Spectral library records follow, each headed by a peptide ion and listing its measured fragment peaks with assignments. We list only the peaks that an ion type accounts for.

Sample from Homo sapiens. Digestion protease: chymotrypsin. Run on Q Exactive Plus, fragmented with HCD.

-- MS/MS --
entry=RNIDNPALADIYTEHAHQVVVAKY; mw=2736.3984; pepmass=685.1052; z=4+
136.076 / 6 (imm. Y); 200.139 / 16 (int AK); 228.134 / 4 (int NI); 300.155 / 8 (int LAD); 307.155 / 8 (b5^2); 310.175 / 15 (y2); 355.682 / 22 (b6^2); 381.213 / 11 (y3);
391.201 / 19 (b7^2); 447.743 / 7 (b8^2); 480.281 / 6 (y4); 499.261 / 11 (b4); 579.349 / 4 (y5); 613.305 / 100 (b5); 691.365 / 6 (y12^2); 753.399 / 6 (a7);
764.371 / 5 (b7-NH3); 772.895 / 10 (y13^2); 781.394 / 45 (b7); 829.438 / 6 (y14^2); 886.951 / 10 (y15^2); 894.478 / 7 (b8); 922.468 / 16 (y16^2); 979.010 / 14 (y17^2);
1080.539 / 9 (b10)
Match probability: 0.99